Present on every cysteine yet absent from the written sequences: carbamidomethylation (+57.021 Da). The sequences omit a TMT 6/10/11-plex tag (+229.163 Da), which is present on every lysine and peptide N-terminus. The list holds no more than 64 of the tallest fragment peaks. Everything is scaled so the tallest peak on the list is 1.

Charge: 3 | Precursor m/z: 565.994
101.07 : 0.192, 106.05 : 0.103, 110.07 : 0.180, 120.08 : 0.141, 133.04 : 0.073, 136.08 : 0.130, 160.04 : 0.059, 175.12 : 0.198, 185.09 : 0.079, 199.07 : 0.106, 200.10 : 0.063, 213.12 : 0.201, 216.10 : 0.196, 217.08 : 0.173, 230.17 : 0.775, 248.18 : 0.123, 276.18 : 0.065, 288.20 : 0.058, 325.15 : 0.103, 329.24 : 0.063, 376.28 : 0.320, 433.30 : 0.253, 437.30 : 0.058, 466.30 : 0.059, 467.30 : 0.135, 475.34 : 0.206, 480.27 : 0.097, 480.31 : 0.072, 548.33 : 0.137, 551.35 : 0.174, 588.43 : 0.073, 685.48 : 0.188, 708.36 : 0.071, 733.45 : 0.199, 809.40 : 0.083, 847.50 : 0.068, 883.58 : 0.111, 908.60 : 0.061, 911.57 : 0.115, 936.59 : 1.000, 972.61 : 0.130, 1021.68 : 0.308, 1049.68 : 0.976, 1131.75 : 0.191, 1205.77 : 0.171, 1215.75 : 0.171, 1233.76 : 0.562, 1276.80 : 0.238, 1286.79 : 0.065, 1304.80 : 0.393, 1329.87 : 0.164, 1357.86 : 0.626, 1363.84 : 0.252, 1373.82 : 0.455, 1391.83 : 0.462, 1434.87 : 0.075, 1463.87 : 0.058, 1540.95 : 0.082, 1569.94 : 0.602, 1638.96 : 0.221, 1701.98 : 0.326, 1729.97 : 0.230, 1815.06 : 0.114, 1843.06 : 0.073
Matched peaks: 101.07 -> Q immonium, 106.05 -> y1, 136.08 -> Y immonium, 216.10 -> y2-18, 217.08 -> y2-17, 230.17 -> whole tag, 480.27 -> b2, 908.60 -> a4, 936.59 -> b4, 1021.68 -> a5, 1049.68 -> b5, 1205.77 -> a7, 1215.75 -> b7-18, 1233.76 -> b7, 1276.80 -> a8, 1286.79 -> b8-18, 1304.80 -> b8, 1363.84 -> a9, 1373.82 -> b9-18, 1391.83 -> b9
Leading candidate: SYVKLPSASAQS
Est. probability: 99%
Lower-ranked matches: none
PTMs: only the fixed ones | Chemical formula: C70[13C]8H128N16[15N]2O23 | Calculated mass: 1694.9609 Da | Explained intensity: 50% | Bond coverage: 7 of 11 | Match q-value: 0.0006 | Observed mass: 1694.960 Da | Residues the ladder does not order: S1-Y2, V3-K4, P6-S7, A10-Q11

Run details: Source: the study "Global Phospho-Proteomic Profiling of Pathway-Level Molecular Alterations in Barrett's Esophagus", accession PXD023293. This one is from Homo sapiens. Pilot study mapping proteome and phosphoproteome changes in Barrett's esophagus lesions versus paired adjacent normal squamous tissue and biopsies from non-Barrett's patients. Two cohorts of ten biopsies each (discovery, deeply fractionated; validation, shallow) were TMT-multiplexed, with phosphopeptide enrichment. Recorded for this sample: material: esophageal biopsy; multiplexed: Barrett's esophagus, paired adjacent normal and non-Barrett's control biopsies. Protease: trypsin. Instrument used: Q Exactive HF-X. Fragment peaks have been charge-reduced to 1+ wherever their charge could be determined.